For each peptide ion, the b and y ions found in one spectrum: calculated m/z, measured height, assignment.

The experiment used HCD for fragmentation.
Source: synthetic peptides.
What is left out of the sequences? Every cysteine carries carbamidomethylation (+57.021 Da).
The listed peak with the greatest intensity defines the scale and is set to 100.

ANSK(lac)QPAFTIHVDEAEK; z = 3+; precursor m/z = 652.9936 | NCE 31
'678.84','100' y12²⁺
'186.09','50' b2
'827.39','50' y7
'147.11','39' y1
'1356.68','25' y12
'273.12','23' b3
'594.80','22' y10²⁺
'347.19','21' y3
'630.32','21' y11²⁺
'476.24','20' y4
'1041.52','20' y9
'690.33','18' y6
'591.26','17' y5
'940.47','16' y8
'276.16','14' y2
'414.20','14' y7²⁺
'521.26','13' y9²⁺
'1188.59','11' y10
'601.29','9' b5
'385.20','7' b7²⁺
'1259.63','7' y11
'473.24','6' b4
'769.38','4' b7
'470.74','3' y8²⁺
'742.87','3' y13²⁺
'565.80','2' b10²⁺
'916.45','2' b8
'842.93','2' y14²⁺
'301.15','1' b5²⁺
'1130.58','1' b10
'349.68','1' b6²⁺

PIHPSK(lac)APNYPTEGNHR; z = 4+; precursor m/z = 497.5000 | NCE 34
'810.39','100' y7
'803.44','66' b7
'713.33','63' y6
'175.12','51' y1
'612.28','49' y5
'483.24','48' y4
'348.20','42' b3
'405.70','41' y7²⁺
'732.40','29' b6
'402.22','23' b7²⁺
'366.71','20' b6²⁺
'1014.54','17' b9
'973.45','11' y8
'312.18','10' y2
'507.77','9' b9²⁺
'1087.49','9' y9
'487.23','8' y8²⁺
'592.78','7' y10²⁺
'532.29','5' b5
'450.75','5' b8²⁺
'426.22','5' y3
'395.52','5' y10³⁺
'211.14','4' b2
'589.30','4' b10²⁺
'820.39','3' y14²⁺
'357.17','3' y6²⁺
'306.65','3' y5²⁺
'242.12','3' y4²⁺
'544.25','3' y9²⁺
'266.65','2' b5²⁺
'445.26','1' b4
'900.49','1' b8
'156.59','1' y2²⁺
'268.49','1' b7³⁺

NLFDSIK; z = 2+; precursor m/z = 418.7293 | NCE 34
'147.11','100' y1
'609.32','61' y5
'462.26','56' y4
'347.23','34' y3
'260.20','30' y2
'690.35','11' b6
'228.13','8' b2
'305.17','7' y5²⁺
'375.20','4' b3